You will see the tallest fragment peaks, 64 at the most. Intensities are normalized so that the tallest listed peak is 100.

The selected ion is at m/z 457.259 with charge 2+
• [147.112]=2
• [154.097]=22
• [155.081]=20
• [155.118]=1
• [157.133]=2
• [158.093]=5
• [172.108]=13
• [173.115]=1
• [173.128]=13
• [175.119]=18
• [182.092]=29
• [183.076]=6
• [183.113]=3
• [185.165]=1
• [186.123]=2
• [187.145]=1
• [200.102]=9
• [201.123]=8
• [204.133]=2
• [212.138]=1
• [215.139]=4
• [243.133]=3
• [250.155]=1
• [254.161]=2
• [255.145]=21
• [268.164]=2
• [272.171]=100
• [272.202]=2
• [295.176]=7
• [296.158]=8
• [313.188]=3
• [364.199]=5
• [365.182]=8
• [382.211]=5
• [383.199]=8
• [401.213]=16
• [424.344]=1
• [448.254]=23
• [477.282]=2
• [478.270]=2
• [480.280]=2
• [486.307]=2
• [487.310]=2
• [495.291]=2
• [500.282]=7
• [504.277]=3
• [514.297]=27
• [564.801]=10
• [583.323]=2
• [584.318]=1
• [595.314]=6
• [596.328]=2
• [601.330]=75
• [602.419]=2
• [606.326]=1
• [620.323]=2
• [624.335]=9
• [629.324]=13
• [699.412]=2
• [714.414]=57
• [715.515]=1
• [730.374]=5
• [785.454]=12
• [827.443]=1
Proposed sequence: QALSLEPR
Assignment confidence: 99%
Elemental formula: C39H68N12O13
Calculated monoisotopic mass: 912.5029 Da
Share of listed intensity explained: 76%
Bond coverage: 7 of 7
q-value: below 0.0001
Species: Bdellovibrio bacteriovorus
Precursor neutral mass: 912.503 Da
Residues the ladder does not order: none
Fragment matches:
y1-NH3+: 158.09
a2+: 172.11
LS-CO internal: 173.13
y1+: 175.12
b2-H2O+: 182.09
b2-NH3+: 183.08
LS-H2O internal: 183.11
b2+: 200.10
LS internal: 201.12
LE-CO internal: 215.14
LE internal: 243.13
y2-H2O+: 254.16
y2-NH3+: 255.15
y2+: 272.17
b3-H2O+: 295.18
b3-NH3+: 296.16
b3+: 313.19
b4-H2O+: 382.21
y3+: 401.21
prec-H2O++: 448.25
b5-H2O+: 495.29
y4+: 514.30
y5-H2O+: 583.32
y5+: 601.33
b6-H2O+: 624.34
y6+: 714.41
y7+: 785.45

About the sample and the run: Peptides were produced with trypsin as the protease. Fragmentation technique: HCD.